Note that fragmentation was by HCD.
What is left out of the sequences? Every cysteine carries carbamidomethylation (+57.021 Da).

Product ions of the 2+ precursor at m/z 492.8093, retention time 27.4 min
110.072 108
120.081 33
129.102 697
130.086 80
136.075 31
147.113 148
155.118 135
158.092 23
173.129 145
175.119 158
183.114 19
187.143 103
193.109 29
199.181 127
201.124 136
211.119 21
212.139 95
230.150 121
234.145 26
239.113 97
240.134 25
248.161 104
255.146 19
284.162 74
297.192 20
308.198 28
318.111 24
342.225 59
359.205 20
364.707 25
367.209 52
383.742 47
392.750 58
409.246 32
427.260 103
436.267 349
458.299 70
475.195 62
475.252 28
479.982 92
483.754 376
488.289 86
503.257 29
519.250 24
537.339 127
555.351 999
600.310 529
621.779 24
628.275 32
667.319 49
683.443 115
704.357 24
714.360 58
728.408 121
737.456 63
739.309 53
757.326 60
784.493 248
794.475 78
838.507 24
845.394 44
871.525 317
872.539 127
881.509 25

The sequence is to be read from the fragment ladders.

The neutral mass calculated from the precursor m/z 492.8093 and charge 2+ is 983.604 Da.

y series, reading in from the C-terminus, initial value water plus a proton (19.018):
y1 147.113: +128.095 = K
y2 248.161: +101.048 = T
y4 458.299: +210.138 = maybe L/I + P; order not shown
y5 555.351: +97.052 = P
y6 683.443: +128.092 = K
y7 784.493: +101.050 = T
y8 871.525: +87.032 = S
The whole peptide (MH+) lies 113.09 above the last y ion, matching L/I

The b ladder begins at 1.007 (a proton) and is read from the N-terminus:
b2 201.124: +200.117 = maybe L/I + S, or T + V; order not shown
b ion 737.456: +536.332 = unidentified residues
b ion 838.507: +101.051 = T
From the end of the b ladder to the whole peptide (MH+, less water): 128.09 = K

Partial sequence: LSTKP<gap 210.138>TK. Any L could be I.

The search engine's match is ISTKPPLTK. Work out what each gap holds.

The gap of 210.138 is PL, calculated 210.137.
The peptide's calculated mass is 983.602 Da.

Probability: 0.99
Peak labels: 129.102 y1-H2O | 130.086 y1-NH3 | 147.113 y1 | 173.129 a2 | 183.114 b2-H2O | 201.124 b2 | 230.150 y2-H2O | 248.161 y2 | 284.162 b3-H2O | 308.198 internal PPL | 342.225 y6²⁺ | 383.742 y7-H2O²⁺ | 392.750 y7²⁺ | 409.246 internal PPLT | 427.260 y8-H2O²⁺ | 436.267 y8²⁺ | 458.299 y4 | 537.339 y5-H2O | 555.351 y5 | 683.443 y6 | 737.456 b7 | 784.493 y7 | 838.507 b8 | 871.525 y8